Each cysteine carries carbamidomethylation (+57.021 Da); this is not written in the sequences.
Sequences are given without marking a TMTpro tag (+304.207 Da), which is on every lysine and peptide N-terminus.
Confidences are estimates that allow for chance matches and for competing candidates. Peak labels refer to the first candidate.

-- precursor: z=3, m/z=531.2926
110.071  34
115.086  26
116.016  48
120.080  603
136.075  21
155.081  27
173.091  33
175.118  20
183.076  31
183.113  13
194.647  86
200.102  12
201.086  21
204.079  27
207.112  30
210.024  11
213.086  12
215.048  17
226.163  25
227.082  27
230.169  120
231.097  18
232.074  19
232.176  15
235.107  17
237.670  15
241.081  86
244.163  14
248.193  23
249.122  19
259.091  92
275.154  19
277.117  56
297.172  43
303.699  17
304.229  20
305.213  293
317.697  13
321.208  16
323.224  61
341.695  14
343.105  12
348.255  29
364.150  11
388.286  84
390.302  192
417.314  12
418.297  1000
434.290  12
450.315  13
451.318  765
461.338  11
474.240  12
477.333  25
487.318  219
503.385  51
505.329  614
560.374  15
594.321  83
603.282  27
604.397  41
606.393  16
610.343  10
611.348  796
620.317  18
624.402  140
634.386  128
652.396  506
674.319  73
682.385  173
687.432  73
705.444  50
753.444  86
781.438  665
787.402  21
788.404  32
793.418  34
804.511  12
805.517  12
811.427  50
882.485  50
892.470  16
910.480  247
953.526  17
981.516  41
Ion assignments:
m/z 451.318: y1
m/z 226.163: y1++
m/z 611.348: y2
m/z 682.385: y3
m/z 341.695: y3++
m/z 811.427: y4
m/z 418.297: b1
m/z 505.329: b2
m/z 652.396: b3
m/z 781.438: b4
m/z 910.480: b5
m/z 981.516: b6
m/z 434.290: y1-NH3
m/z 594.321: y2-NH3
m/z 793.418: y4-H2O
m/z 487.318: b2-H2O
m/z 634.386: b3-H2O
m/z 892.470: b5-H2O
m/z 390.302: a1
m/z 477.333: a2
m/z 624.402: a3
m/z 753.444: a4
m/z 882.485: a5
m/z 953.526: a6
m/z 173.091: int EA-CO
m/z 183.076: int EA-H2O
m/z 201.086: int EA
m/z 204.079: int AC-CO
m/z 207.112: int SF-CO
m/z 231.097: int EE-CO
m/z 232.074: int AC
m/z 235.107: int SF
m/z 241.081: int EE-H2O
m/z 249.122: int FE-CO
m/z 259.091: int EE
m/z 277.117: int FE
m/z 364.150: int SFE
m/z 120.080: imm. F
m/z 305.213: cleaved tag
Top hit: LSFEEACK
Probability correct: 99%
Theoretical neutral mass: 1590.8573 Da
Precursor error: -0.8 ppm
Matched intensity: 84%
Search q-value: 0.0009
Order not fixed by the main ion series: none

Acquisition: The proteins underwent trypsin digestion. The data come from Orbitrap Exploris 480. Fragments with a clear isotope pattern were recalculated as singly charged ions.